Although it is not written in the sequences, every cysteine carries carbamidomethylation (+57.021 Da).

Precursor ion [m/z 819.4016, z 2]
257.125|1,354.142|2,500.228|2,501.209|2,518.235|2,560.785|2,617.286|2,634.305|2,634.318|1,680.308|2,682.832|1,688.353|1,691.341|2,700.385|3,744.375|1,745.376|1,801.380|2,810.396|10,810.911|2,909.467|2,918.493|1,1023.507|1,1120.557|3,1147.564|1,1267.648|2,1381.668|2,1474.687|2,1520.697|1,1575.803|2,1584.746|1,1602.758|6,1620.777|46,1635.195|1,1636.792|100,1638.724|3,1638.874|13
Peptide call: QQNFPNFKQEETK
Probability: 0.99
Modifications: none; Calculated monoisotopic mass: 1636.7845 Da; Share of listed intensity explained: 18%; Bonds covered: 6 of 12; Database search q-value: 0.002; Protein's organism: Chryseobacterium nematophagum; Observed mass: 1636.789 Da; Residues the ladder does not order: F7-K8, Q9-K13
Fragment annotation: precursor-H2O++ at 810.396, y9+ at 1120.557, b4+ at 518.235, b3-NH3+ at 354.142, y11+ at 1381.668, y11++ at 691.341, y5+ at 634.305, y9++ at 560.785, b4-H2O+ at 500.228, b4-NH3+ at 501.209, y7+ at 909.467, y10+ at 1267.648, y5-NH3+ at 617.286, y10++ at 634.318, y8+ at 1023.507, y6-NH3+ at 745.376, y6-H2O+ at 744.375, b2+ at 257.125, y11-NH3++ at 682.832

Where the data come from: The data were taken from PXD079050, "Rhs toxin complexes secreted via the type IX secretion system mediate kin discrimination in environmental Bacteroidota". Origin (species): Chryseobacterium nematophagum. Sample conditions: material: culture supernatant (secreted proteins); time: overnight culture; extract: TCA precipitation. The enzyme used for digestion was trypsin. The peptides were measured on timsTOF HT.